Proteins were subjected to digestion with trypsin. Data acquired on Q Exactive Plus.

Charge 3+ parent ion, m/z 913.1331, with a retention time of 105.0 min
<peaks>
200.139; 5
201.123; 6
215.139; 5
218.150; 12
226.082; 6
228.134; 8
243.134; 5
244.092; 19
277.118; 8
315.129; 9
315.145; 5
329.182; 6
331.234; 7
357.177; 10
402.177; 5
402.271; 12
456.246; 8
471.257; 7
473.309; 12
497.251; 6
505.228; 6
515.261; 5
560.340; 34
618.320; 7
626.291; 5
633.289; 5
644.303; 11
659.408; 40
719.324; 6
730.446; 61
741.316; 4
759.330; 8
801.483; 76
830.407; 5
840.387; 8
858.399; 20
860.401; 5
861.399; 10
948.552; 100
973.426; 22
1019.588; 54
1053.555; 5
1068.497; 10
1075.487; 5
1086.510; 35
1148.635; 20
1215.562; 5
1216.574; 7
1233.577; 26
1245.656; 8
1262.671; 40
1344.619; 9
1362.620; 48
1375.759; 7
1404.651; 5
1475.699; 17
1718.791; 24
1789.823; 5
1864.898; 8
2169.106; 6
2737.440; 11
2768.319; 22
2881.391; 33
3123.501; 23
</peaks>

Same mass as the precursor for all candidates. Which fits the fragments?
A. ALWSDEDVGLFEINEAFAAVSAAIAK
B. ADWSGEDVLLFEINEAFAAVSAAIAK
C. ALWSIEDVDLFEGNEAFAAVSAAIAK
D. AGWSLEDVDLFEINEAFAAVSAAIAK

D. Matching the b and y ions to the spectrum gives 20 for A, 20 for B, 15 for C and 26 for D.

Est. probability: 99%
Peak assignments: 948.55 is y10, 801.48 is y9, 730.45 is y8, 1019.59 is y11, 1362.62 is b12, 659.41 is y7, 1262.67 is y13, 1086.51 is b10, 560.34 is y6, 1233.58 is b11, 1718.79 is b15, 973.43 is b9, 1148.64 is y12, 858.40 is b8, 244.09 is int NE, 1475.70 is b13, 473.31 is y5, 218.15 is y2, 402.27 is y4, 644.30 is b6, 1068.50 is b10-H2O, 357.18 is int EIN, 1344.62 is b12-H2O, 315.13 is int NEA, 277.12 is int FE, 759.33 is b7, 1245.66 is y13-NH3, 228.13 is int IN, 840.39 is b8-H2O, 1375.76 is y14, 331.23 is y3, 1216.57 is b11-H2O isotope, 505.23 is int DLFE, 226.08 is int NE-H2O, 329.18 is int AAVS, 201.12 is y2-NH3, 497.25 is b5-H2O, 830.41 is a8, 515.26 is b5, 1789.82 is b16, 626.29 is b6-H2O, 215.14 is int LE-CO, 1215.56 is b11-H2O, 402.18 is b4, 315.15 is b3, 243.13 is int LE, 200.14 is y2-H2O, 741.32 is b7-H2O